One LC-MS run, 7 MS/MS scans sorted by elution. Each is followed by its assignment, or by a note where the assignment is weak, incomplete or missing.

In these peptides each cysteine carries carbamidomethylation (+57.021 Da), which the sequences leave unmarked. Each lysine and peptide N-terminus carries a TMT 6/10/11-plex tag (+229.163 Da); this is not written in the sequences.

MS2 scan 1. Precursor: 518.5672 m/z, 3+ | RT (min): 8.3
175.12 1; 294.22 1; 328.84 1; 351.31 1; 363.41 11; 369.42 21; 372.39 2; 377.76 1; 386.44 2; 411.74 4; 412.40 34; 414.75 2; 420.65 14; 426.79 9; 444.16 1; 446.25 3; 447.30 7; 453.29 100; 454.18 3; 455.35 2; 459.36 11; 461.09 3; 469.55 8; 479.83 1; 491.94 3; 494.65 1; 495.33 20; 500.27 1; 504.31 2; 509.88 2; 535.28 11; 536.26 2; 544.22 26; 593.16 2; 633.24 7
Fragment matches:
369.42: y3
633.24: y5
509.88: b4++
535.28: y5-H3PO4
412.40: b3-H3PO4++
544.22: b5-H3PO4++
Top hit: S(ph)KS(ph)PS(ph)PPR [99%]
Calculated monoisotopic mass: 1552.6859 Da
Share of listed intensity explained: 31%
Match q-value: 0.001
From protein: Apoptotic chromatin condensation inducer in the nucleus (ACIN1, Q9UKV3)

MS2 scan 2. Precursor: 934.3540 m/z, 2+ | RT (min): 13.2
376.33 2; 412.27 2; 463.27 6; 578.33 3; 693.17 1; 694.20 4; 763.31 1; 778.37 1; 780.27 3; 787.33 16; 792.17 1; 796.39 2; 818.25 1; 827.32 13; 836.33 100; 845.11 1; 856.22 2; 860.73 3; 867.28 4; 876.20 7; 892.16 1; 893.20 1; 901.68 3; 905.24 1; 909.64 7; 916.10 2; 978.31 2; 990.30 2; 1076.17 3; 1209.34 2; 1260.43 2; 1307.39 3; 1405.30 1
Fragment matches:
376.33: y1
463.27: y2
578.33: y3
780.27: y5
909.64: y6
978.31: y7-H3PO4
1260.43: y9-H3PO4
412.27: b2-H3PO4
694.20: b4-H3PO4
990.30: b6-H3PO4
1307.39: b9-H3PO4
Top hit: S(ph)LS(ph)DS(ph)ESDDSK [95%]
Calculated monoisotopic mass: 1866.6980 Da
Share of listed intensity explained: 17%
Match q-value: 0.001
From protein: Chromobox protein homolog 3 (CBX3, Q13185)

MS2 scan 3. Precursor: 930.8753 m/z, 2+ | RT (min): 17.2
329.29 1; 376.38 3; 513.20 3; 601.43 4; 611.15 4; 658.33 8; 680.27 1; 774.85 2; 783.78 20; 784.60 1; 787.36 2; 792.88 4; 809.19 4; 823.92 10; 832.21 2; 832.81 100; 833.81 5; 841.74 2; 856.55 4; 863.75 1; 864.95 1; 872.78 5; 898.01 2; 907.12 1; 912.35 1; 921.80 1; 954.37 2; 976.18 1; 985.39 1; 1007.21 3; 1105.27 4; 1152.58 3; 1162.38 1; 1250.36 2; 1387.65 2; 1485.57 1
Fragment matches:
376.38: y1
601.43: y3
658.33: y4
787.36: y5
954.37: y6
1250.36: y8
611.15: b3
856.55: y6-H3PO4
985.39: y7-H3PO4
1152.58: y8-H3PO4
513.20: b3-H3PO4
680.27: b4-H3PO4
809.19: b5-H3PO4
976.18: b6-H3PO4
1105.27: b7-H3PO4
1162.38: b8-H3PO4
Top hit: VS(ph)DS(ph)ES(ph)EGPQK [98%]
Calculated monoisotopic mass: 1859.7398 Da
Share of listed intensity explained: 22%
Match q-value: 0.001
From protein: Protein IWS1 homolog (IWS1, Q96ST2)

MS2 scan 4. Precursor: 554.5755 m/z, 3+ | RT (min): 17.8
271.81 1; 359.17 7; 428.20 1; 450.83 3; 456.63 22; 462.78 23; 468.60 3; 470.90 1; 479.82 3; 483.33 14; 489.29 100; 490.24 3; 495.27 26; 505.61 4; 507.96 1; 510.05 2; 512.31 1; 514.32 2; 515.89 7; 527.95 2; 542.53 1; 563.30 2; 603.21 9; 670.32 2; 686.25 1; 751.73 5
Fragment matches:
359.17: y3
603.21: b7-H3PO4++
Top hit: RRS(ph)FS(ph)IS(ph)PSR [65%]; something unlisted [35%]

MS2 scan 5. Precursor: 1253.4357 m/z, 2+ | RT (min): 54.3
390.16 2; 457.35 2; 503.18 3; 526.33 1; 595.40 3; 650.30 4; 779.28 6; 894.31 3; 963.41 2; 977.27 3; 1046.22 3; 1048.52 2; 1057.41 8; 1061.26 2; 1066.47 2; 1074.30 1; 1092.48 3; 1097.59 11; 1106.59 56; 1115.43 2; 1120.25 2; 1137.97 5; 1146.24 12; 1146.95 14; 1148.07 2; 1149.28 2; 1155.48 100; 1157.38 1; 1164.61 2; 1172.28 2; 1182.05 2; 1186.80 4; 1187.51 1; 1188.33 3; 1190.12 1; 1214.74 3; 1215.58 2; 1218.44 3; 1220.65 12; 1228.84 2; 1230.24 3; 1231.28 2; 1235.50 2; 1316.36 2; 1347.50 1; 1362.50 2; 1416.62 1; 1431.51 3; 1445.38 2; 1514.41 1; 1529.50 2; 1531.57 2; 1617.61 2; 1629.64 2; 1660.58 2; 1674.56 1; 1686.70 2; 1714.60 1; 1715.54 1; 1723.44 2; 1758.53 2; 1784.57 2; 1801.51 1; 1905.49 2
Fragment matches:
390.16: y3
503.18: y4
650.30: y5
779.28: y6
894.31: y7
1061.26: y8
1362.50: y11
1529.50: y12
977.27: b6
1316.36: b9
1445.38: b10
963.41: y8-H3PO4
1092.48: y9-H3PO4
1172.28: y9-H2O
1431.51: y12-H3PO4
1617.61: y14-H3PO4
1784.57: y15-H3PO4
526.33: b3-H3PO4
1046.22: b7-H3PO4
1218.44: b9-H3PO4
1514.41: b11-H3PO4
1758.53: b13-H3PO4
1905.49: b14-H3PO4
Top hit: INS(ph)S(ph)GES(ph)GDES(ph)DEFLQSR [98%]
Calculated monoisotopic mass: 2504.8627 Da
Share of listed intensity explained: 17%
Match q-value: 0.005
From protein: Eukaryotic translation initiation factor 5B (EIF5B, O60841)

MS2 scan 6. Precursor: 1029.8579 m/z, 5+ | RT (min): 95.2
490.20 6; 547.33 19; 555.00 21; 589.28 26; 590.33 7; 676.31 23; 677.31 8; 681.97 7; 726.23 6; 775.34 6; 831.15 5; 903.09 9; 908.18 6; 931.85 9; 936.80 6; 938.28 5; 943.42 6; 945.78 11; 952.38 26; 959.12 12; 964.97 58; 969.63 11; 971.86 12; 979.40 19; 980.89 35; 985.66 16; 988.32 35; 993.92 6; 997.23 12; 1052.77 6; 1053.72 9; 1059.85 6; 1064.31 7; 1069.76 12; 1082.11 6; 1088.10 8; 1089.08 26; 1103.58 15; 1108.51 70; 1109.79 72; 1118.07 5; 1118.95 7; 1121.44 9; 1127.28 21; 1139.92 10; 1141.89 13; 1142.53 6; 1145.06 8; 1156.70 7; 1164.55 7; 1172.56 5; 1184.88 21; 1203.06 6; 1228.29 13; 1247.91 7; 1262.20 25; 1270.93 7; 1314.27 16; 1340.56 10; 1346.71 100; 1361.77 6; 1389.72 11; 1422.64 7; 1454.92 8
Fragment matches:
490.20: y2
547.33: y3
676.31: y4
775.34: y5
681.97: y8++
945.78: y20+++
988.32: y22+++
1069.76: y24+++
1184.88: y27+++
589.28: b3
979.40: b7
1108.51: b8
555.00: b8++
969.63: b15++
903.09: y12-H3PO4++
1203.06: b20-H2O++
590.33: b3 13C
677.31: y4 13C
Top hit: EETPPPVEPEEEEDTEDAGLDDWEAMAS(ph)DEETEKVEGNK at M+2 [80%]; EETPPPVEPEEEEDTEDAGLDDWEAMASDEET(ph)EKVEGNK at M+2 [15%]
Too few site-determining ions to place the modification firmly.
From protein: Eukaryotic translation initiation factor 5B (EIF5B, O60841)

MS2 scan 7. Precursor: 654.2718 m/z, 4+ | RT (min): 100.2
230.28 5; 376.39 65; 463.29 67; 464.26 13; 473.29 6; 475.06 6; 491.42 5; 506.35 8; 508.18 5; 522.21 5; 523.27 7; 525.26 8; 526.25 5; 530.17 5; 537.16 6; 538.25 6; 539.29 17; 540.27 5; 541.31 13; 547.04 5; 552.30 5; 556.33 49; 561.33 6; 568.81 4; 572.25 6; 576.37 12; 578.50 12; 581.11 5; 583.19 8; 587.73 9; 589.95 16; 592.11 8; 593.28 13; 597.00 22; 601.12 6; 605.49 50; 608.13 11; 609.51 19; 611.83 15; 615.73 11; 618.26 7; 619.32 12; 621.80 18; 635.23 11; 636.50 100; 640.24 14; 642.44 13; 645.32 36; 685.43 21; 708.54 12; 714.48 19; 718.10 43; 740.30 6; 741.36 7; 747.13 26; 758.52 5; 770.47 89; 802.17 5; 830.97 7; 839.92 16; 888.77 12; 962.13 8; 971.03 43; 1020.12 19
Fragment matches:
376.39: y1
463.29: y2
576.37: y3
593.28: b3
740.30: b4
1020.12: b14++
642.44: b4-H3PO4
839.92: b12-H3PO4++
971.03: b14-H3PO4++
464.26: y2 13C
Top hit: S(ph)PVFS(ph)DEDS(ph)DLDFDISK [70%]; something unlisted [30%]

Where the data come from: Species sampled: Homo sapiens. The study examines how short (3 h) amino acid withdrawal remodels the phosphoproteome of cytosolic and nuclear fractions of HEK293T cells. Fractionated samples from fed and starved cells were combined by TMT labelling, enriched for phosphopeptides and split into high-pH fractions. Sample details: strain: HEK293T; material: cells; extract: phosphopeptide enrichment (Fe-NTA); fraction: 2. Proteins were cut into peptides with trypsin. Mass spectrometer Orbitrap Fusion Lumos, fragmentation CID. The fragment scans are low resolution (about ±0.5 m/z).